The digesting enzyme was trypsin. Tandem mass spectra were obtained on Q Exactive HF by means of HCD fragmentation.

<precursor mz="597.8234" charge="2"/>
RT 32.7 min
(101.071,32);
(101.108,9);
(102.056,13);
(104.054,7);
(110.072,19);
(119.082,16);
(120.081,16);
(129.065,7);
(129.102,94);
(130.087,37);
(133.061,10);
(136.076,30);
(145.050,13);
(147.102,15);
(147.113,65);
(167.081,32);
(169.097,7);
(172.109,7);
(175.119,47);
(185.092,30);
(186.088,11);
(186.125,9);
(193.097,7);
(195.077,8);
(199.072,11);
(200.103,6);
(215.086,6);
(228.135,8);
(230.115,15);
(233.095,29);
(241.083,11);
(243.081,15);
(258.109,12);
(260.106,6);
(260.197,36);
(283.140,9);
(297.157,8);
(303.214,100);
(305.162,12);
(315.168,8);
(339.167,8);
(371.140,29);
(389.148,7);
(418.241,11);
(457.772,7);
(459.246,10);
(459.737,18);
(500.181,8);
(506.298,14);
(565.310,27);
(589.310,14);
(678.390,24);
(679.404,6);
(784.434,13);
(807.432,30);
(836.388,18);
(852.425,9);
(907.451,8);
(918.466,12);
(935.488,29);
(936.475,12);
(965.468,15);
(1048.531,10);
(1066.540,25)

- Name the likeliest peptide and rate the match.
  - KGEGTFSEVLK (0.99)

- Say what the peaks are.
  147.113 → y1
260.197 → y2
1066.540 → y10
186.125 → b2
315.168 → b3
836.388 → b8
1048.531 → b10
129.102 → y1-H2O
130.087 → y1-NH3
169.097 → b2-NH3
297.157 → b3-H2O
101.108 → a1
589.310 → precursor-NH3²⁺
102.056 → imm. E
120.081 → imm. F

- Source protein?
  Long flagella protein LF4 (LF4, Q7X678), residues 10 to 20 (shared; other genes: 1).

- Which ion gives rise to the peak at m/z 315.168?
  m/z 315.168 = b3; the first 3 residues (KGE), charge 1+.

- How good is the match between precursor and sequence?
  theoretical_mz=597.8219; error=+2.5 ppm.

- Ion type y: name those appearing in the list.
  y1, y2 and y10.